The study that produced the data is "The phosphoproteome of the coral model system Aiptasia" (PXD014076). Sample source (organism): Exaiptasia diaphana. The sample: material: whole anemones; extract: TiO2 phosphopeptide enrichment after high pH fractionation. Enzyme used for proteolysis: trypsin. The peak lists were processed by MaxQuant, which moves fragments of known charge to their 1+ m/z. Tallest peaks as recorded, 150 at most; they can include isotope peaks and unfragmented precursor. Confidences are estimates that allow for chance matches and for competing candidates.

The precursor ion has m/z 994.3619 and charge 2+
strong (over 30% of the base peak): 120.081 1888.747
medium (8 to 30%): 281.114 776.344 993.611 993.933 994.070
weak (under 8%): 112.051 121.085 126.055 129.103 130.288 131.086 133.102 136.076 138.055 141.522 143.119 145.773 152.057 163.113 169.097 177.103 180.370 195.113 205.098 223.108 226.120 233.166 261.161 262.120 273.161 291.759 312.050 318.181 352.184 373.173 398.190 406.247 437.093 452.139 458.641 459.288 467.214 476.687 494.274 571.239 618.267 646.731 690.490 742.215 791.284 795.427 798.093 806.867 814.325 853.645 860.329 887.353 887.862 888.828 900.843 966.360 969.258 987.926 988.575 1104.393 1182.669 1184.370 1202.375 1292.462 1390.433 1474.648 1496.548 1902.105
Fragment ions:
* 120.08 = immonium F
* 121.09 = immonium F 13C
* 177.10 = internal GF-CO
* 205.10 = internal GF
* 233.17 = internal LF-CO
* 261.16 = internal LF
* 262.12 = internal GFG
* 281.11 = y2+
* 318.18 = internal FGL
* 373.17 = b3+
* 571.24 = b5-H3PO4+
* 646.73 = b12-H3PO4++
* 860.33 = b8-H3PO4+
* 1104.39 = b10-H3PO4+
* 1184.37 = b10-H2O+
* 1202.38 = b10+
* 1292.46 = b12-H3PO4+
* 1390.43 = b12+
* 1496.55 = b14-H3PO4+
Possible peptides: {"KEDS[Phospho]ESSDEDMGFGLFD": "30%", "KEDSES[Phospho]SDEDMGFGLFD": "30%", "KEDSESS[Phospho]DEDMGFGLFD": "30%"}
From protein: Large ribosomal subunit protein P2 (A0A913Y944) | Location: 97-113